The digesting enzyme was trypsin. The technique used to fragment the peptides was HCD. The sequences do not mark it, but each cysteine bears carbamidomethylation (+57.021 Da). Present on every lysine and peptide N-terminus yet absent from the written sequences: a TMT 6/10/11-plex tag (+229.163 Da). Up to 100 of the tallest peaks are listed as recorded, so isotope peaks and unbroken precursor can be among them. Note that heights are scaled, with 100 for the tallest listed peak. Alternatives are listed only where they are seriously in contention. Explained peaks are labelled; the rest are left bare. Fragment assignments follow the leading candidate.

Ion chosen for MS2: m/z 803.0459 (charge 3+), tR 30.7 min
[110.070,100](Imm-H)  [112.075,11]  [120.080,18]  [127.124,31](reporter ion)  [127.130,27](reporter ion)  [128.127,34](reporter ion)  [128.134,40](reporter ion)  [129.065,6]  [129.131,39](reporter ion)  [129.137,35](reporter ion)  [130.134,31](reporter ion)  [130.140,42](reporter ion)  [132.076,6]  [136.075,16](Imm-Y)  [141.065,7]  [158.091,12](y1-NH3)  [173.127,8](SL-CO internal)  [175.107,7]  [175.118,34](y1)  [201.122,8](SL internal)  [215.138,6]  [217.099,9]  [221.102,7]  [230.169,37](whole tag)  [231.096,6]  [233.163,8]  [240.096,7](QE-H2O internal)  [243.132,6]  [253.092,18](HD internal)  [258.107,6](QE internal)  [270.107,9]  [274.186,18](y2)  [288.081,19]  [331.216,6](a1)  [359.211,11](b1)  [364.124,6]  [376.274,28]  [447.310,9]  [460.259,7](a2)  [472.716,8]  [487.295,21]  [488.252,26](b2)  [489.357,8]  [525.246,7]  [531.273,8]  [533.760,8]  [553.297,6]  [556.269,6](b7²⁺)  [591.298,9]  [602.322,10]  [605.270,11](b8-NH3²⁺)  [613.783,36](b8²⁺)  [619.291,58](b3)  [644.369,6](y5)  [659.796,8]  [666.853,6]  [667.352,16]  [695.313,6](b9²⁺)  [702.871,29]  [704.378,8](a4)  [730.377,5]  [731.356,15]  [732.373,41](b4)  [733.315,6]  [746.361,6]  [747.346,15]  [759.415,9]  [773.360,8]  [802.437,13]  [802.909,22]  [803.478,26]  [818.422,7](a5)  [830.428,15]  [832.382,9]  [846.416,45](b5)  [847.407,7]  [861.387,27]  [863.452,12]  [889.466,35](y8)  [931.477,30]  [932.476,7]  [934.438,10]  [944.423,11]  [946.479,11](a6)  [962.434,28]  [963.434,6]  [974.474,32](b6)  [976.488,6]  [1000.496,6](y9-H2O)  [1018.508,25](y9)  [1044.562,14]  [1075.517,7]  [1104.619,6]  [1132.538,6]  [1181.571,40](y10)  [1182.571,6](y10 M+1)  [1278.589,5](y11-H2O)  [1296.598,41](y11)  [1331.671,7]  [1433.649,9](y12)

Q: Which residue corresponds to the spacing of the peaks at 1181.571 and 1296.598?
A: The gap is 115.027, which matches aspartate (D), residue mass 115.027.

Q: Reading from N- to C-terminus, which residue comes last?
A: Arginine, i.e. R.

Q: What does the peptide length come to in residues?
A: Peptide length = 18 residues.

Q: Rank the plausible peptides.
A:
- EEMLNQHDYESASLQEVR - 99%

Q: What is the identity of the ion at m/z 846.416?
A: The peak at m/z 846.416 comes from b5, that is, the first 5 residues (EEMLN), charge 1+.

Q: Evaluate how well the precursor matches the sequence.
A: Taking 803.0514 as the calculated m/z, the error equals -6.9 ppm.

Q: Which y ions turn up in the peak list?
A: y1, y2, y5, y8, y9, y10, y11 and y12.